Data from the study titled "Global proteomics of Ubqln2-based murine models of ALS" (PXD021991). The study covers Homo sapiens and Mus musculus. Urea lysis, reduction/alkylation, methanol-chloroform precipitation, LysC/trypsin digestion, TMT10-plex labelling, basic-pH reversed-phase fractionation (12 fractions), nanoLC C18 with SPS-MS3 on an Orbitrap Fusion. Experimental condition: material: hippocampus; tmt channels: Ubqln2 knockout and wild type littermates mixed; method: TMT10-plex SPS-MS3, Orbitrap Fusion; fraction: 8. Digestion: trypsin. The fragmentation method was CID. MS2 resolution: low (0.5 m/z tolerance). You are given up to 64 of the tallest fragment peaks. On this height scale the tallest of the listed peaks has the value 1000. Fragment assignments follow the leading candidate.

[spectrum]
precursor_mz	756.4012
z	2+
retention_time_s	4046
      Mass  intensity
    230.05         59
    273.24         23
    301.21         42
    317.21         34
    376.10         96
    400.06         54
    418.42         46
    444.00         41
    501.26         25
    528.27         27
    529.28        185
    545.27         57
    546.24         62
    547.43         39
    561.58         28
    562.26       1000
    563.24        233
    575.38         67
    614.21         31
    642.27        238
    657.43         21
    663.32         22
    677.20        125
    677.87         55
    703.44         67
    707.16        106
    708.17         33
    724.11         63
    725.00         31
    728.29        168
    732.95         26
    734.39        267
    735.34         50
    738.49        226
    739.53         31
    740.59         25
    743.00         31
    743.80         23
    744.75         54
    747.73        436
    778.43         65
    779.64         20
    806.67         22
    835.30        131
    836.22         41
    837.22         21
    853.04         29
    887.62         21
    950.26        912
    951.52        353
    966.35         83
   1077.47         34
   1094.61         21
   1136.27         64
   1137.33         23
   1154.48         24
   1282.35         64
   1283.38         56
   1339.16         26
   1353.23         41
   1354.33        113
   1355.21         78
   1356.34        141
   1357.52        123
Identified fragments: y1 (376.10) | y2 (562.26) | y4 (734.39) | y6 (966.35) | b1 (317.21) | b3 (546.24) | b7 (950.26) | b8 (1136.27) | y2-NH3 (545.27) | y7-NH3 (1077.47) | b2-H2O (400.06) | b3-H2O (528.27) | b3-NH3 (529.28) | y3 or b4 (677.20) | y5 or b6 (835.30) | p-H2O 2+ (747.73) | y2 iso1 (563.24) | y4 iso1 (735.34) | b8 iso1 (1137.33)
Best candidate: (+229.16)-STQMTGDWK(+229.16) (confidence 99%)
Mods: a TMT 6/10/11-plex tag on the N-terminus and a TMT 6/10/11-plex tag on K9
Elemental formula: C60[13C]8H108N14[15N]2O20S
Theoretical neutral mass: 1510.7856 Da
Bonds covered: 5 of 8
Observed mass: 1510.788 Da
Stretches of unproven order: T2-Q3, M4-T5, G6-D7